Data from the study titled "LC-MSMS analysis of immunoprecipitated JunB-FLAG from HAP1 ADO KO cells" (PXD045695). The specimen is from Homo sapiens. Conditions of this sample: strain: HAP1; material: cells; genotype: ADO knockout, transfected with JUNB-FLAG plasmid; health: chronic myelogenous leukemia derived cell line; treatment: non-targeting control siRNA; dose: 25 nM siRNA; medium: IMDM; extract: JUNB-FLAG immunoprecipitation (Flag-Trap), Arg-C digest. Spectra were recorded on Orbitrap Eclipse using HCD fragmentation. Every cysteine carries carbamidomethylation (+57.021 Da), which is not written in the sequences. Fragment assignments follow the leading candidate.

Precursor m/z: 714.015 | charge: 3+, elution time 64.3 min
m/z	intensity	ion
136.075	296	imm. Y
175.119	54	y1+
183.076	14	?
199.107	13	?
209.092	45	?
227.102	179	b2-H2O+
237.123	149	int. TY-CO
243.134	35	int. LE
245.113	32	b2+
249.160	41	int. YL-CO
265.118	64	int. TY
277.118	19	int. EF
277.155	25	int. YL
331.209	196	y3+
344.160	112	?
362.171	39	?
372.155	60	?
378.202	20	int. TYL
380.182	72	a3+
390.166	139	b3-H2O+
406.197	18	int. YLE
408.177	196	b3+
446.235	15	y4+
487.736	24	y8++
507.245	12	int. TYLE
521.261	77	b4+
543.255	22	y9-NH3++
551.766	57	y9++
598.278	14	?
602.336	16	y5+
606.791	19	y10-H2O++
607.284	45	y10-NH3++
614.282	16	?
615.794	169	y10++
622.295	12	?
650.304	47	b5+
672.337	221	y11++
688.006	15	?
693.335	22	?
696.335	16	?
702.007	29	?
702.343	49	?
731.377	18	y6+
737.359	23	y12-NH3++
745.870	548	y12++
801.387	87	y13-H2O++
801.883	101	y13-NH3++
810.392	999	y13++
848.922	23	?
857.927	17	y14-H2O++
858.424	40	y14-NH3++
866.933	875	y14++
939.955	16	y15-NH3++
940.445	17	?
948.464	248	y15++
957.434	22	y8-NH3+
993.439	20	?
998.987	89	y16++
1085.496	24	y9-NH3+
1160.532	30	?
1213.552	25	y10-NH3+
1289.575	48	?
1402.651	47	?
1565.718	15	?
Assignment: (ac)-TTYLEFIQQNEERDGVR
Match confidence: 99%
Close rivals: none
Modified residues: acetylation on the N-terminus
Formula: C92H142N26O33
Calculated monoisotopic mass: 2139.0233 Da
Explained intensity: 89%
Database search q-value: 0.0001
Source protein: Protein transport protein Sec23A (SEC23A, Q15436)
Protein positions: 2-18
Protein's organism: Homo sapiens
Precursor neutral mass: 2139.023 Da
Residues whose order the peaks leave open: N10-E11, G15-V16